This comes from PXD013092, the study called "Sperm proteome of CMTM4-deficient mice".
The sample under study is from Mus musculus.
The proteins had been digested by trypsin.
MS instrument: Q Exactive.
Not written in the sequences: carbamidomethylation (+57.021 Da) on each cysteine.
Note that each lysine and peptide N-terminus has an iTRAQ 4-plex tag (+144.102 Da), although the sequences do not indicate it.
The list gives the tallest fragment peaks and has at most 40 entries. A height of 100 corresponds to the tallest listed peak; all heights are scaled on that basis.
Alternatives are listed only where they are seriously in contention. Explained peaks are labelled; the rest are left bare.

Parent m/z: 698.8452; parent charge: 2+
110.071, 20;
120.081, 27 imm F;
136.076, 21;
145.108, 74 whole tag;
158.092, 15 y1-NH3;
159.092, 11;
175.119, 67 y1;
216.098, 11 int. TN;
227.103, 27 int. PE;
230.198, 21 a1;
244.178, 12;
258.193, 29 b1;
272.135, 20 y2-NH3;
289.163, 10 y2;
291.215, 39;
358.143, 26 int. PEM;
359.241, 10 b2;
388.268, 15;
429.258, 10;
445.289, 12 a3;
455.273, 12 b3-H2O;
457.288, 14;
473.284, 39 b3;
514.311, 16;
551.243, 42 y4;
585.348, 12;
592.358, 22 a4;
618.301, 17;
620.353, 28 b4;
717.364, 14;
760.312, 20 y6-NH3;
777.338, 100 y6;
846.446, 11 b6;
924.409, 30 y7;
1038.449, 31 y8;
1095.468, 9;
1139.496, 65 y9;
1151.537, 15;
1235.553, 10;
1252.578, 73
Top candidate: LTNFPEMMNR
Certainty: near certain
Competing matches: none close
Mods: only the fixed ones
Chemical formula: C57[13C]3H97N16[15N]O17S2
Calculated mass: 1395.6761 Da
Mass error: -0.2 ppm
Bonds covered: 7 of 9
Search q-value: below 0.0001
From protein: COP9 signalosome complex subunit 2 (Cops2, P61202)
Taxon: Mus musculus
Observed mass: 1395.676 Da
Order not shown by the fragments: P5-E6